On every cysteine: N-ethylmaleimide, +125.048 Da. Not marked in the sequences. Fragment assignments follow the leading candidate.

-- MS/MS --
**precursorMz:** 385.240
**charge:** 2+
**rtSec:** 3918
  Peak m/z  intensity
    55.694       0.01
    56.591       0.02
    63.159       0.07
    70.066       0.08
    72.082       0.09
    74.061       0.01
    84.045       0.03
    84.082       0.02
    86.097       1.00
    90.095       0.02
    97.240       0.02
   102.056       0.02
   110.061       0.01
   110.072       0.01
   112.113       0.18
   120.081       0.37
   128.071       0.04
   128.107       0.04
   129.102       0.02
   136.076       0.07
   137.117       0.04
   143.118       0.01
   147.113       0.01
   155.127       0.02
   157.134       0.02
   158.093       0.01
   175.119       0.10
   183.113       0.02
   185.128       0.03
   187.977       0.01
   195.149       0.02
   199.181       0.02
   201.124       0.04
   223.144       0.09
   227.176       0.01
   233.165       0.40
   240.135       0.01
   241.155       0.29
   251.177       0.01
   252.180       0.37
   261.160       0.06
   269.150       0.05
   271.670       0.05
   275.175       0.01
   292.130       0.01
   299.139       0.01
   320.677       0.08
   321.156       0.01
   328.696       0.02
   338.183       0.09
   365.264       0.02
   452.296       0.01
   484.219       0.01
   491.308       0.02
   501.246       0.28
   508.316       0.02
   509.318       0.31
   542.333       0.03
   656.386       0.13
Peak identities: 155.127: y1 +K(+8), 252.180: y2 +P, 365.264: y3 +L, 452.296: y4 +S, 509.318: y5 +G, 656.386: y6 +F, 328.696: y6(2+), 261.160: b2 +LF, 137.117: y1-H2O, 491.308: y5-H2O, 233.165: a2, 183.113: SL-H2O internal, 201.124: SL internal, 292.130: FGS internal, 70.066: imm P, 86.097: imm L/I, 120.081: imm F
Peptide call: LFGSLPK(+8)
Match confidence: confident
Mods: a heavy SILAC label on K7; Formula: C31[13C]6H60N6[15N]2O9; Calculated monoisotopic mass: 768.4625 Da; Explained intensity: 60%; Bond coverage: 6 of 6; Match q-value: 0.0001; Residues whose order the peaks leave open: none

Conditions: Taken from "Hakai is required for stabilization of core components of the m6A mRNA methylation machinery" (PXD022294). Source species: Drosophila melanogaster. Experimental condition: strain: S2R+; material: cells; silac mix: Hakai knockdown (heavy) vs lacZ control knockdown (light), forward. enzyme=trypsin. Instrument: Q Exactive Plus; fragmentation: HCD.